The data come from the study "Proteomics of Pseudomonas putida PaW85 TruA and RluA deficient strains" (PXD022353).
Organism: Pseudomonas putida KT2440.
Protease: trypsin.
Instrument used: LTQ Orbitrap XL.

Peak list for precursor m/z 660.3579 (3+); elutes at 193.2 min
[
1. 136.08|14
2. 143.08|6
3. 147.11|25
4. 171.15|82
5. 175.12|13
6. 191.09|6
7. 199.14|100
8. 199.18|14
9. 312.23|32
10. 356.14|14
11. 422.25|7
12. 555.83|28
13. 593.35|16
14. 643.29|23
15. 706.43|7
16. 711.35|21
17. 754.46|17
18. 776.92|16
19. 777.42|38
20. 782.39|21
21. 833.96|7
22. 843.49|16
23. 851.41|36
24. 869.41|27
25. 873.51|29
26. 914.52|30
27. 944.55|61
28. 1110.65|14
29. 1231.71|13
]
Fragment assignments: y(1) +K at 147.11; y(4) +WFL at 593.35; y(5) +I at 706.43; y(6) +H at 843.49; y(6)(2+) at 422.25; y(7) +A at 914.52; y(9) +PV at 1110.65; y(9)(2+) at 555.83; b(3) +M[Oxidation]AH at 356.14; b(6) +IEL at 711.35; b(7) +A at 782.39; b(8) +S at 869.41; b(8)-H2O at 851.41; a(2) at 191.09
Putative peptide: M[Oxidation]AHIELASPVAHIWFLK
ID confidence: secure
Monoisotopic mass: 1978.0499 Da
Precursor error: +1.0 ppm
Cleavages seen: 9 of 16
From protein: DNA-directed RNA polymerase subunit beta' (rpoC, Q88QP1)
Residues: 102-118
Measured neutral mass: 1978.052 Da
Probable second peptide in the scan: VVILTGYSSIATAVEAVKR/3 at m/z 659.72, with y(1) at 175.12; b(2) at 199.14; b(3) at 312.23; y(8) at 873.51; y(9) at 944.55; y(12) at 1231.71